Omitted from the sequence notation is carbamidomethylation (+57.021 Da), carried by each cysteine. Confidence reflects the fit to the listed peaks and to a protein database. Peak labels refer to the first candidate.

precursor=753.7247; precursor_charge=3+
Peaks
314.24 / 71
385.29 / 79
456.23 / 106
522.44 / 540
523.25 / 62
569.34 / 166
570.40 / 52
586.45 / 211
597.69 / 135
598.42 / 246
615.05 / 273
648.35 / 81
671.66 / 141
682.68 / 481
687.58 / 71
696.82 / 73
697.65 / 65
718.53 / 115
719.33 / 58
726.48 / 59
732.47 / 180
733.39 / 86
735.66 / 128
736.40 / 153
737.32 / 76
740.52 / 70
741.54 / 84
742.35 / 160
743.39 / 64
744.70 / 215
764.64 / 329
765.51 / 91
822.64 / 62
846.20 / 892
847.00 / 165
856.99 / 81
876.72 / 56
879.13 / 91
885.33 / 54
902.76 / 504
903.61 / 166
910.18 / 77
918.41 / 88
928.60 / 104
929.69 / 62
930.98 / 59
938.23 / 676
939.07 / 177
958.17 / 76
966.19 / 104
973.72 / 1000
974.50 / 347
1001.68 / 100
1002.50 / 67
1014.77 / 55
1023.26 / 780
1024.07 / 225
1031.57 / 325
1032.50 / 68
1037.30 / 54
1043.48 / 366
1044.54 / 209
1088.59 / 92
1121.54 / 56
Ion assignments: 742.35 y_6 | 1043.48 y_9 +PGF | 522.44 y_9^2+ | 586.45 y_10^2+ +K | 615.05 y_11^2+ +G | 671.66 y_12^2+ +L | 764.64 y_14^2+ +GE | 846.20 y_15^2+ +Y | 902.76 y_16^2+ +L | 938.23 y_17^2+ +A | 973.72 y_18^2+ +A | 1023.26 y_19^2+ +V | 682.68 y_19^3+ | 314.24 b_3 +DVV | 385.29 b_4 +A | 456.23 b_5 +A | 569.34 b_6 +L | 732.47 b_7 +Y | 918.41 b_9 +GE | 1031.57 b_10 +L | 1088.59 b_11 +G | 648.35 b_13-18^2+ | 570.40 b_6 M+1 | 733.39 b_7 M+1 | 743.39 y_6 M+1 | 1032.50 b_10 M+1 | 1044.54 y_9 M+1
Match: DVVAALYGELGKPGFSELHEK (0.99)
Modifications: none
Chemical formula: C103H159N25O32
Explained intensity: 67%
Measured neutral mass: 2258.152 Da
Stretches of unproven order: D1-V2, G8-E9, P13-F15, S16-K21

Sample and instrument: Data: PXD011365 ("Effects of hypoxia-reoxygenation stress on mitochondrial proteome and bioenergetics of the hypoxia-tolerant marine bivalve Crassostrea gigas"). organism=Magallana gigas. Conditions of this sample: material: gill mitochondria; extract: phosphoprotein-enriched mitochondrial proteins. Digestion was done with trypsin. Fragment masses are of low resolution, good to about 0.5 m/z.